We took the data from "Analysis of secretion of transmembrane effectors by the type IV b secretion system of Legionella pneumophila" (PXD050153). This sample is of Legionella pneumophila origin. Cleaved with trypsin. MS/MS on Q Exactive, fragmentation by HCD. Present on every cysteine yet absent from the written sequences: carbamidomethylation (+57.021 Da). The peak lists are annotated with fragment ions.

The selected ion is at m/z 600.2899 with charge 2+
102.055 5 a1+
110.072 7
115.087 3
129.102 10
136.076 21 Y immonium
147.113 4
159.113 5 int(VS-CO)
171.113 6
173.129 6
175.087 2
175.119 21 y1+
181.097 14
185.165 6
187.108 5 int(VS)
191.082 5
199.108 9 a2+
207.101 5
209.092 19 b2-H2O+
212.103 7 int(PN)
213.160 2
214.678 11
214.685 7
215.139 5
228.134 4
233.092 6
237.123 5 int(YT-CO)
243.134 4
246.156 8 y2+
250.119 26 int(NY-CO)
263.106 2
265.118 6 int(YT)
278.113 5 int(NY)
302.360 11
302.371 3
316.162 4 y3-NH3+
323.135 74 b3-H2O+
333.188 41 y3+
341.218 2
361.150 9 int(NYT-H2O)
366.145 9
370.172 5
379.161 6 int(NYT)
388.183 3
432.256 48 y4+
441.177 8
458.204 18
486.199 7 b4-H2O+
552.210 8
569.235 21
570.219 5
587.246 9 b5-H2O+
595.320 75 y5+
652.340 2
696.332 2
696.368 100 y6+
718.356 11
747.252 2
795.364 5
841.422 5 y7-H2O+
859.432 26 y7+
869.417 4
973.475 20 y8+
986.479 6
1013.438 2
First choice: EPNYTYVSAR (99%)
Modifications: none
Explained intensity: 71%
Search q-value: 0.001
Observed mass: 1198.565 Da
Order taken from the database: E1-P2